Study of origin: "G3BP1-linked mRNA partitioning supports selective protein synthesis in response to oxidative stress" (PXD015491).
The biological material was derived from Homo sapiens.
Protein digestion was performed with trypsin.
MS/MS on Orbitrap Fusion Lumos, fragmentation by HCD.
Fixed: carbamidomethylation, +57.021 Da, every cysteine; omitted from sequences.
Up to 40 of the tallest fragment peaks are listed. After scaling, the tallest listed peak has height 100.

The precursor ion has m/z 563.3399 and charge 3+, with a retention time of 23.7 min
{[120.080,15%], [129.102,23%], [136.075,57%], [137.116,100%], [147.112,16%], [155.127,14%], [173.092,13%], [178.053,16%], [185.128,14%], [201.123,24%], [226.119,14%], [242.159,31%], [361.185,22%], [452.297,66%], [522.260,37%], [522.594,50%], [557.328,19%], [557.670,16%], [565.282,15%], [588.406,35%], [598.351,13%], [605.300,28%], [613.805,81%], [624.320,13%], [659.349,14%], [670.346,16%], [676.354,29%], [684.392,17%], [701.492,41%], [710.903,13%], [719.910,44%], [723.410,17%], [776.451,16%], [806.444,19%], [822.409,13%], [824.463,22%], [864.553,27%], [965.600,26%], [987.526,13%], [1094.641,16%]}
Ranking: {"K(+8)LATATETYIK(+8)PISK(+8)": 0.99}
PTMs: a heavy SILAC label on K1, a heavy SILAC label on K11 and a heavy SILAC label on K15; Molecular formula: C58[13C]18H130N12[15N]6O23; Mass error: -0.2 ppm; Backbone bonds with an ion: 12 of 14; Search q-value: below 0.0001; Residues whose order the peaks leave open: T4-A5, P12-I13
Annotated peaks:
imm. Y	136.075
y1-H2O+	137.116
y1+	155.127
internal-AT	173.092
internal-LA	185.128
internal-IS	201.123
y2+	242.159
y4+	452.297
parent-NH3+++	557.670
y5+	588.406
y10++	598.351
y12++	684.392
y6+	701.492
y13-H2O++	710.903
y13++	719.910
b7+	723.410
y14++	776.451
b8-H2O+	806.444
b8+	824.463
y7+	864.553
y8+	965.600
b9+	987.526
y9+	1094.641